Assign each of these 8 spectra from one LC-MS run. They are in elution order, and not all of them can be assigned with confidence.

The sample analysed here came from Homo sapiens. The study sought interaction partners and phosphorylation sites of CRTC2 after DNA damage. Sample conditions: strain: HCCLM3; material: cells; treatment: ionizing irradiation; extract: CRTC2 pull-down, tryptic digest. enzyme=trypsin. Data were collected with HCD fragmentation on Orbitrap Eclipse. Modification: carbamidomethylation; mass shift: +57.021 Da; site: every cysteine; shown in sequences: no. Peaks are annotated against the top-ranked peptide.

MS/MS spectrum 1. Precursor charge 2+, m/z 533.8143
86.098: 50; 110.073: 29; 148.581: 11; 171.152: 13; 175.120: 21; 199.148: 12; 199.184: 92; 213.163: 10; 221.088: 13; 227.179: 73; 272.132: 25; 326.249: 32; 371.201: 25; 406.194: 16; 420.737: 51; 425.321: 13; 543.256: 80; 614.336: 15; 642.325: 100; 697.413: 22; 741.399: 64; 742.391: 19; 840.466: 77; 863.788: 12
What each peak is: 175.120 y1 +R | 406.194 y3 +AC | 543.256 y4 +H | 272.132 y4^2+ | 642.325 y5 +V | 741.399 y6 +V | 371.201 y6^2+ | 840.466 y7 +V | 420.737 y7^2+ | 227.179 b2 +LI | 326.249 b3 +V | 425.321 b4 +V | 199.184 a2 | 171.152 internal VV-28 | 199.148 internal VV | 213.163 internal IV | 86.098 immonium L/I | 110.073 immonium H
Possible peptides:
  LIVVVHACR [0.99]

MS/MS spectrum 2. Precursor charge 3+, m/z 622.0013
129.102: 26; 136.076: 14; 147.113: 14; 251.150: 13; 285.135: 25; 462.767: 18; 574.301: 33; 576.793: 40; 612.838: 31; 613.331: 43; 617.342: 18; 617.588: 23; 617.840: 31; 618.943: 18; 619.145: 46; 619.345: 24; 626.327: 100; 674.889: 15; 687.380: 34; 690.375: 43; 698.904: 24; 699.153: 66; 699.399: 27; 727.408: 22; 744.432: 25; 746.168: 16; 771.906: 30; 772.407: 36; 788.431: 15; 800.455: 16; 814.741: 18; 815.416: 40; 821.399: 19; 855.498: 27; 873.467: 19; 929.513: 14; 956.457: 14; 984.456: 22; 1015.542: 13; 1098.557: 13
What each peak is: 147.113 y1 +K | 285.135 b2 +FH | 129.102 y1-18 | 727.408 b6-18
Possible peptides:
  FHHLIPAHTFTNISTK [0.60]

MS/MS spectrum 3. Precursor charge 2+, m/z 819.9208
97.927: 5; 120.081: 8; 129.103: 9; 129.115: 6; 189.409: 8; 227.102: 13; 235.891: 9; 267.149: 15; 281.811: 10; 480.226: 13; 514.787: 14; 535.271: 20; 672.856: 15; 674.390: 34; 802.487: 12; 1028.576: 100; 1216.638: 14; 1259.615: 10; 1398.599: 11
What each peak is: 674.390 y6 | 802.487 y7 +K | 1028.576 y9 +PE | 514.787 y9^2+ | 1216.638 y11 +GM | 672.856 y12^2+ +Q | 480.226 b4 | 267.149 a2 | 227.102 internal PE | 120.081 immonium F | 129.115 immonium R
Possible peptides:
  FFQGMPEKPTTTVR [0.90]

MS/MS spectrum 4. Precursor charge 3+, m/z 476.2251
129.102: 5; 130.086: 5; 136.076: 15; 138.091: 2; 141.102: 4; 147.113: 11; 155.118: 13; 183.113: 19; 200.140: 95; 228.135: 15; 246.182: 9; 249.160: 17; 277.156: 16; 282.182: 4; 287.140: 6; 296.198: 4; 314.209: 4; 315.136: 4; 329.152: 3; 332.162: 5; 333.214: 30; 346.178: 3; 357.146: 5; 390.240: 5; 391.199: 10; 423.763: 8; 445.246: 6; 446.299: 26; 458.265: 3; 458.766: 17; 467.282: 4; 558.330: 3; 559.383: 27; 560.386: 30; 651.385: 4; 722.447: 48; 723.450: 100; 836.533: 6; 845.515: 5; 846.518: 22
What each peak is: 329.152 b3 +RGD
Possible peptides:
  RGDEEEFFEIR [0.40]
Likely co-fragmented peptide: NLYIISVK (2+, m/z 475.29): 147.113 y1 | 228.135 b2 | 246.182 y2 | 333.214 y3 | 391.199 b3 | 446.299 y4 | 559.383 y5 | 722.447 y6

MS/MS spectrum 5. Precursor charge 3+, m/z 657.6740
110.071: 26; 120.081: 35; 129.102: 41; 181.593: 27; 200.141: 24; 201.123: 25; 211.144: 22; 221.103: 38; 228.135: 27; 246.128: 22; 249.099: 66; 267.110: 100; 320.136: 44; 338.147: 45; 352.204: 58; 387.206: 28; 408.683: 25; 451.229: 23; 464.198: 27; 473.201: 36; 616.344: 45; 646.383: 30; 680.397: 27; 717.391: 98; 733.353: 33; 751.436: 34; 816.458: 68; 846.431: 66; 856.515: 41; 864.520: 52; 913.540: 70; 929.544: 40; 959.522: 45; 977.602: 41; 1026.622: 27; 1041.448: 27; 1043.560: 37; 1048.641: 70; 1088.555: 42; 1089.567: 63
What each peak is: 646.383 y6 | 856.515 y8 +PL | 913.540 y9 +G | 1026.622 y10 +I | 267.110 b2 +EH | 473.201 b7^2+ | 129.102 y1-18 | 249.099 b2-18 | 464.198 b7-18^2+ | 1041.448 b8-17 | 110.071 immonium H | 120.081 immonium F
Possible peptides:
  EHHEHFQIGPLGEISLK [0.90]

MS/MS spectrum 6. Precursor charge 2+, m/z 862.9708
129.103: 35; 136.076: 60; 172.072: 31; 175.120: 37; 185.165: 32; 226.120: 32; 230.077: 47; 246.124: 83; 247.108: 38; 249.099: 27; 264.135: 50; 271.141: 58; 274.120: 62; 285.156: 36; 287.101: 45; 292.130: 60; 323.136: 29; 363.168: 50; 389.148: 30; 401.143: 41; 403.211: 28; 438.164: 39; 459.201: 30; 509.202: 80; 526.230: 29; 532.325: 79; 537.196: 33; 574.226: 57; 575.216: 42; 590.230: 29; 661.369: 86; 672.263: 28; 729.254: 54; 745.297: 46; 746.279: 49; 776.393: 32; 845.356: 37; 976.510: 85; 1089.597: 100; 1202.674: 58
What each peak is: 175.120 y1 +R | 532.325 y4 +PLF | 661.369 y5 +E | 776.393 y6 +D | 976.510 y8 +SI | 1089.597 y9 +L | 1202.674 y10 +L
Possible peptides:
  EKQHLLSIDEPLFR [0.98]

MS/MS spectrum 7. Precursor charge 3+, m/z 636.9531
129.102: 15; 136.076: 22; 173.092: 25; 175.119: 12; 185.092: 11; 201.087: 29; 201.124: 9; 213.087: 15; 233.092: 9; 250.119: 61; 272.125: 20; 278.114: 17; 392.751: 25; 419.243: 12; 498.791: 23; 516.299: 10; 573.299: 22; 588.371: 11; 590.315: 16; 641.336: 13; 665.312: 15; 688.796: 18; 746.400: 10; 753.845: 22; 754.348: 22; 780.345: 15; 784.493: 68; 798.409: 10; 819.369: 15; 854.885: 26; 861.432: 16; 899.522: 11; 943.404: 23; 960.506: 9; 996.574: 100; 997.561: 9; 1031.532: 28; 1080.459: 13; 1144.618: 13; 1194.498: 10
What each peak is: 175.119 y1 +R | 419.243 y3 +MI | 665.312 y5 +MD | 780.345 y6 +D | 943.404 y7 +Y | 1080.459 y8 +H | 1194.498 y9 +N | 753.845 y12^2+ +LQA | 819.369 y13^2+ +M | 854.885 y14^2+ +A | 201.087 b2 +AE | 272.125 b3 +A | 688.796 y11-17^2+ | 173.092 a2 | 136.076 immonium Y | 754.348 y12^2+ M+1
Possible peptides:
  AEAMLQANHYDMDMIR [0.99]

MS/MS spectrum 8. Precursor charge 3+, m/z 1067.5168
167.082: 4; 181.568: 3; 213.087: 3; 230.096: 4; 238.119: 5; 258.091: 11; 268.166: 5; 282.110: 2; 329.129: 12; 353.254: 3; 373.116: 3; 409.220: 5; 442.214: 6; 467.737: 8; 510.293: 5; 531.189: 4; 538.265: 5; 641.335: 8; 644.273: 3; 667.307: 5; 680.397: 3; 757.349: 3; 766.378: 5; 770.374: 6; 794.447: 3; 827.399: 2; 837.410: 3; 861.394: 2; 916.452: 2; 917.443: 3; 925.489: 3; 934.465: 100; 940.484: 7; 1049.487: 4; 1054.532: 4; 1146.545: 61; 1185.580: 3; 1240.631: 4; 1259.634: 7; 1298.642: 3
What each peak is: 409.220 y3 +SFR | 538.265 y4 +E | 667.307 y5 +E | 766.378 y6 +V | 837.410 y7 +A | 934.465 y8 +P | 467.737 y8^2+ | 1049.487 y9 +D | 1146.545 y10 +P | 1259.634 y11 +L | 641.335 b6 | 770.374 b7 +E | 827.399 b8 +G | 940.484 b9 +L | 1054.532 b10 +N | 1185.580 b11 +M | 1298.642 b12 +L | 916.452 y8-18 | 917.443 y8-17 | 213.087 internal DP | 230.096 internal PC-28 | 258.091 internal PC | 268.166 internal PLG | 329.129 internal PCA | 373.116 internal DPC | 442.214 internal PCAL | 510.293 internal PLGLE
Possible peptides:
  MEPLGLEGLNMLSDPCALLPDPAVEESFR [0.99]